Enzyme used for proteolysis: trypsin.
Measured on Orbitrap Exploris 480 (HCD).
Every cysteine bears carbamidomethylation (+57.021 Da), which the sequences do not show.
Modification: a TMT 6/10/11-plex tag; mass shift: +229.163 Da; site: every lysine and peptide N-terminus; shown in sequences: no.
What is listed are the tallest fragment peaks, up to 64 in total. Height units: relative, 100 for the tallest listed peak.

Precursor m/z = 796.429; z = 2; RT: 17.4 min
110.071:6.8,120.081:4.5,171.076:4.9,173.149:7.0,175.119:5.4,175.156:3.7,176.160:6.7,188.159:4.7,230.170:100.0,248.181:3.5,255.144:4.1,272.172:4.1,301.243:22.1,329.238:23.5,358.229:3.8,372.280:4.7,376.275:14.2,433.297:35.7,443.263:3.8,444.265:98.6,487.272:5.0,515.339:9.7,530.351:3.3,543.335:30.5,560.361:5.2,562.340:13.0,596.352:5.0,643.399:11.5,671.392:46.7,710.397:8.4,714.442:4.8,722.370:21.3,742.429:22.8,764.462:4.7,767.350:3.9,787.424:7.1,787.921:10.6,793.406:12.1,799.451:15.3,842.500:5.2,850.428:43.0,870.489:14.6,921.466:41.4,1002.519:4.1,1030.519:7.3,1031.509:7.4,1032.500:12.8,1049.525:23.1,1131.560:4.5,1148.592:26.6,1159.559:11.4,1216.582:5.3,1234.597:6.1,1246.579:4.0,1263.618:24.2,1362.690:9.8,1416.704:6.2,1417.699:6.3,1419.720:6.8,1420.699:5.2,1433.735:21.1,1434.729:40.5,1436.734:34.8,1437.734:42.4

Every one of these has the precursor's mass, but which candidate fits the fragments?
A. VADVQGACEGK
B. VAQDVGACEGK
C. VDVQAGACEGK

VDVQAGACEGK, choice C. Matched b and y fragment ions: 14 for A, 14 for B and 20 for C.

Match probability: 99%
Interpreted peaks: 230.170: whole tag, 444.265: b2, 671.392: b4, 850.428: y6, 921.466: y7, 433.297: y2, 543.335: b3, 1148.592: y9, 1263.618: y10, 329.238: b1, 1049.525: y8, 742.429: b5, 301.243: a1, 722.370: y4, 799.451: b6, 870.489: b7, 376.275: y1, 562.340: y3, 1032.500: y8-NH3, 793.406: y5, 643.399: a4, 1159.559: b9, 787.921: precursor-NH3^2, 515.339: a3, 1031.509: y8-H2O, 1030.519: b8, 787.424: precursor-H2O^2, 1216.582: b10, 1131.560: y9-NH3, 1002.519: a8